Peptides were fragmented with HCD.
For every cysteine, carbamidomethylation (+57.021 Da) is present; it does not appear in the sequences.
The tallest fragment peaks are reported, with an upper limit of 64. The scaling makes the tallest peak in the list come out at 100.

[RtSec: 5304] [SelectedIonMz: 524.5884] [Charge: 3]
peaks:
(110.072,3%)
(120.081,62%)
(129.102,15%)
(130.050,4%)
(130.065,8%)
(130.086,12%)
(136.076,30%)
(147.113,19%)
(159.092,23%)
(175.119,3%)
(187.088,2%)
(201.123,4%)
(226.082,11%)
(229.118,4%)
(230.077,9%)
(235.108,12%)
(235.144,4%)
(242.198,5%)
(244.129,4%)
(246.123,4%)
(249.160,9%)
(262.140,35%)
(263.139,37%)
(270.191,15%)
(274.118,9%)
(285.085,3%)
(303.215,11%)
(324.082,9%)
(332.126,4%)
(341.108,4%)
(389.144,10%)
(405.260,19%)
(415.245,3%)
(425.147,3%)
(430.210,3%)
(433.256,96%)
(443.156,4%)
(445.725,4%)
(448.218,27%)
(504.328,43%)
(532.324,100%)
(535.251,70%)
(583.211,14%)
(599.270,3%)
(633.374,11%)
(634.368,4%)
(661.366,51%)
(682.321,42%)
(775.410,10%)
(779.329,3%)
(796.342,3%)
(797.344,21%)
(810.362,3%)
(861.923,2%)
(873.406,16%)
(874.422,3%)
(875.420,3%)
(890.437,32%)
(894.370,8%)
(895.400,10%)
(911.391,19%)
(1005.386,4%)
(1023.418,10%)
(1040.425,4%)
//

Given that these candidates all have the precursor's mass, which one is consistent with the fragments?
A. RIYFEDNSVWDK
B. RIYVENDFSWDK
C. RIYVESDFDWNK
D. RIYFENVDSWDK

Candidate B.

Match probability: 0.99
Assigned peaks: 147.113 = y1 | 262.140 = y2 | 448.218 = y3 | 535.251 = y4 | 682.321 = y5 | 797.344 = y6 | 911.391 = y7 | 1040.425 = y8 | 270.191 = b2 | 433.256 = b3 | 532.324 = b4 | 661.366 = b5 | 775.410 = b6 | 890.437 = b7 | 445.725 = b7 2+ | 129.102 = y1-H2O | 130.086 = y1-NH3 | 244.129 = y2-H2O | 430.210 = y3-H2O | 779.329 = y6-H2O | 894.370 = y7-NH3 | 415.245 = b3-H2O | 873.406 = b7-NH3 | 242.198 = a2 | 405.260 = a3 | 504.328 = a4 | 633.374 = a5 | 201.123 = internal-VE-CO | 229.118 = internal-VE | 230.077 = internal-ND | 235.108 = internal-FS | 235.144 = internal-YV-CO | 246.123 = internal-SW-CO | 263.139 = internal-YV | 274.118 = internal-SW | 389.144 = internal-SWD | 120.081 = immonium F | 136.076 = immonium Y | 159.092 = immonium W